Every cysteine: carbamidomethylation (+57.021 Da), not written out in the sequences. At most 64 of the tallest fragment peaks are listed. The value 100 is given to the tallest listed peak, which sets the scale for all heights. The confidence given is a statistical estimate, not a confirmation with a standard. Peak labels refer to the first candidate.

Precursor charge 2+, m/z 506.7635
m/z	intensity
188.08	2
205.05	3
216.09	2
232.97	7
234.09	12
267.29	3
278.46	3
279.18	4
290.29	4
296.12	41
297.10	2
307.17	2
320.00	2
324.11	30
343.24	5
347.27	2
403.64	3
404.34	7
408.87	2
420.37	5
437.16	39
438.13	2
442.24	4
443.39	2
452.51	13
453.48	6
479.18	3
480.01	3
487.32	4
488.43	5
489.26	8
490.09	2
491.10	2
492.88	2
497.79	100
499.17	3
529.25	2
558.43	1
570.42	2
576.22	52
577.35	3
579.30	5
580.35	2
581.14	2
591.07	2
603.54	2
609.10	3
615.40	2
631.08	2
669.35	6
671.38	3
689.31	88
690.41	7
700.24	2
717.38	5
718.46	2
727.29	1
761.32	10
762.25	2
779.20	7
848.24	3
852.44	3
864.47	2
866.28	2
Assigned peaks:
p-18(2+)	497.79
y7	689.31
y6	576.22
a2	296.12
b3	437.16
b2	324.11
y2	234.09
b7-18	761.32
y7 13C	690.41
y4	404.34
b7	779.20
y5-18	487.32
y6 13C	577.35
b5	609.10
y8	852.44
y7-18	671.38
b8	866.28
b3 13C	438.13
b7-18 13C	762.25
Putative peptide: CYLATGISK
Chance of being right: 99%
PTMs: only the fixed ones | Precursor error: +6.4 ppm | Bonds covered: 6 of 8 | Neutral mass: 1011.512 Da | Order not shown by the fragments: A4-T5, G6-I7

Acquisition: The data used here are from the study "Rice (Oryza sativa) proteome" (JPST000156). Origin (species): Oryza sativa. Conditions of this sample: material: undifferentiated cultured cells; extract: tryptic digest; fraction: IEF fraction 5. Enzymatic digestion was performed using trypsin. Tandem mass spectra were obtained on LTQ Orbitrap. Fragment m/z values are accurate only to about 0.5.